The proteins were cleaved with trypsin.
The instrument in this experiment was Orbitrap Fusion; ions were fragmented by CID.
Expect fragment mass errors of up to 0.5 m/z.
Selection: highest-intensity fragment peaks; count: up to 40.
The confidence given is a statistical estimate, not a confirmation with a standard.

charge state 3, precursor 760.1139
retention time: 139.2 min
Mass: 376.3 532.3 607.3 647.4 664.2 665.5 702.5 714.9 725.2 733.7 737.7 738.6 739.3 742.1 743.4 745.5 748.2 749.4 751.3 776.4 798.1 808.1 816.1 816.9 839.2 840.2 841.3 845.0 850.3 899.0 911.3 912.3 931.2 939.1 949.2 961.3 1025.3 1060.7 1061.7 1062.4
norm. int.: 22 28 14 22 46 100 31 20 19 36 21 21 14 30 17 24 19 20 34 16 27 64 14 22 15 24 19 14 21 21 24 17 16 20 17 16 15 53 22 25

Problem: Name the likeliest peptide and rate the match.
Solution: (tmt)-GDFDVSVPK(tmt)VEGTLK(tmt)
Confidence: 99%

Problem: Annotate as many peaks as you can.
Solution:
y1: 376.3
y4: 647.4
y5: 776.4
y8(2+): 665.5
y9(2+): 714.9
y11(2+): 808.1
y13(2+): 939.1
b4: 664.2
b6: 850.3
b9(2+): 702.5
b11(2+): 816.9
b12(2+): 845.0

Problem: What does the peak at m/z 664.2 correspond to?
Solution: m/z 664.2 corresponds to b4, i.e. the first 4 residues (GDFD), charge 1+.

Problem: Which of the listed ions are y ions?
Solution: y1, y4, y5, y8, y9, y11 and y13.

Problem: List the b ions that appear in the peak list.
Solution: b4, b6, b9, b11 and b12.

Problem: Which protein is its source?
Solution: Neuroblast differentiation-associated protein AHNAK (AHNAK, Q09666), residues 4865 to 4879.